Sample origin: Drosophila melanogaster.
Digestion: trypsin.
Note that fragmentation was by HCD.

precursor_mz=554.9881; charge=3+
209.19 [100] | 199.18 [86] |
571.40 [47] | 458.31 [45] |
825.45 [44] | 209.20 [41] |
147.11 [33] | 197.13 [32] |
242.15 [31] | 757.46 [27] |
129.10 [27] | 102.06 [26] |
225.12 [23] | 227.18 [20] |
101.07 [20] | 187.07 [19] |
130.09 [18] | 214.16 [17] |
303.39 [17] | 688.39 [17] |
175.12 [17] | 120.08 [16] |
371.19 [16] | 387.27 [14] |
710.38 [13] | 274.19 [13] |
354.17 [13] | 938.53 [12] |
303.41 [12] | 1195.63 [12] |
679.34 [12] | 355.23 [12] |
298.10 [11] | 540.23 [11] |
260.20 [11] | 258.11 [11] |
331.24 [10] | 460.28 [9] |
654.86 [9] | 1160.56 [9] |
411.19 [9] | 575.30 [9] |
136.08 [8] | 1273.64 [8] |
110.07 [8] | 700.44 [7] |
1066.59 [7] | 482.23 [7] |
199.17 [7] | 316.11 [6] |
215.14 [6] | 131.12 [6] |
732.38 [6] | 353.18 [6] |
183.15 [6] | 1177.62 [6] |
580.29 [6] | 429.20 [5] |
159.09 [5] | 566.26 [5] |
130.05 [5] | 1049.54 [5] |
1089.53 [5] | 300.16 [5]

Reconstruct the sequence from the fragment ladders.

Charge 3+ and m/z 554.9881 put the neutral mass of the precursor at 1661.942 Da.

Here is the y series, read from the C-terminus and starting from water plus a proton (19.018):
y1 147.11: +128.09 = K
y2 260.20: +113.09 = L/I
y3 331.24: +71.04 = A
y4 460.28: +129.04 = E
y5 575.30: +115.02 = D
y6 688.39: +113.09 = L/I
y7 825.45: +137.06 = H
y8 938.53: +113.08 = L/I
y9 1066.59: +128.06 = Q
y10 1195.63: +129.04 = E
How far from the last y ion to MH+? 467.32 = residues not identified by this step

b series read N-terminus first; origin at a proton (1.007):
b2 227.18: +226.17 = possibly L/I + L/I
b3 355.23: +128.05 = Q

Across the two ladders, b 355.23 to the complement of y 1195.63: 113.10 = L/I

That gives [226.17]QLEQLHLDEALK; these steps do not settle the rest. Read L as L or I.

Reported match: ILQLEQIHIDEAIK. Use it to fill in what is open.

The gap of 226.17 is IL, calculated 226.168.
Calculated mass 1661.935 Da; observed 1661.942 Da.

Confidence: very strong
Peak annotations: 147.11 [y1] | 260.20 [y2] | 331.24 [y3] | 460.28 [y4] | 575.30 [y5] | 688.39 [y6] | 825.45 [y7] | 938.53 [y8] | 1066.59 [y9] | 1195.63 [y10] | 654.86 [y11 2+] | 227.18 [b2] | 355.23 [b3] | 129.10 [y1-H2O] | 130.09 [y1-NH3] | 1177.62 [y10-H2O] | 710.38 [y12-NH3 2+] | 199.18 [a2] | 298.10 [internal-DEA-H2O] | 316.11 [internal-DEA] | 353.18 [internal-QLE-H2O] | 371.19 [internal-QLE] | 429.20 [internal-IDEA] | 101.07 [imm Q] | 102.06 [imm E] | 110.07 [imm H]